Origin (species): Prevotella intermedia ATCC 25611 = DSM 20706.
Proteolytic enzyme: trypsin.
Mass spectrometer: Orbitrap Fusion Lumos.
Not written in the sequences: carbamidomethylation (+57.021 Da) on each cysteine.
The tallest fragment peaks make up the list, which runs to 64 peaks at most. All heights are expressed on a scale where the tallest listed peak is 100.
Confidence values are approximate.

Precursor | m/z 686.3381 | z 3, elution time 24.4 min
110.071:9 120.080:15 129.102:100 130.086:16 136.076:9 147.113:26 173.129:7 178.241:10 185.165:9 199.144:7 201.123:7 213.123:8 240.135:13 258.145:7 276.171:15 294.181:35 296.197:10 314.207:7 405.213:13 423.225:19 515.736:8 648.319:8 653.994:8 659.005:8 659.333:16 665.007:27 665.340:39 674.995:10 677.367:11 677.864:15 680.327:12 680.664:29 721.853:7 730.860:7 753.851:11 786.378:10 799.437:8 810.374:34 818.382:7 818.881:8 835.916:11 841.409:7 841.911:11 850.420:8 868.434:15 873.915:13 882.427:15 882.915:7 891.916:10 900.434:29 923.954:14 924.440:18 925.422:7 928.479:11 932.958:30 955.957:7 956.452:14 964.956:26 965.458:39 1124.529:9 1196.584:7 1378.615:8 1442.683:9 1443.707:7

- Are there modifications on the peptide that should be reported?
  Yes, it carries oxidation on M8.

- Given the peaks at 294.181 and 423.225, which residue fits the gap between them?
  The two peaks differ by 129.044; this matches glutamate (E), residue mass 129.043.

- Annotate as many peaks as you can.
  147.113 = y1, 294.181 = y2, 423.225 = y3, 799.437 = y6, 928.479 = y7, 835.916 = y13^2+, 900.434 = y14^2+, 964.956 = y15^2+, 258.145 = b2, 515.736 = b8^2+, 753.851 = b12^2+, 882.427 = b14^2+, 955.957 = b15^2+, 129.102 = y1-H2O, 130.086 = y1-NH3, 276.171 = y2-H2O, 405.213 = y3-H2O, 868.434 = y14-CH4SO^2+, 891.916 = y14-NH3^2+, 932.958 = y15-CH4SO^2+, 956.452 = y15-NH3^2+, 240.135 = b2-H2O, 873.915 = b14-NH3^2+, 665.007 = parent-CH4SO^3+, 680.664 = parent-NH3^3+, 120.080 = imm F, 665.340 = parent-CH4SO^3+ isotope, 965.458 = y15^2+ isotope

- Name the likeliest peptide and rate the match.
  KEEERPNM[Oxidation]VETFKEFK 0.99

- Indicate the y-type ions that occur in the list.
  y1, y2, y3, y6, y7, y13, y14 and y15.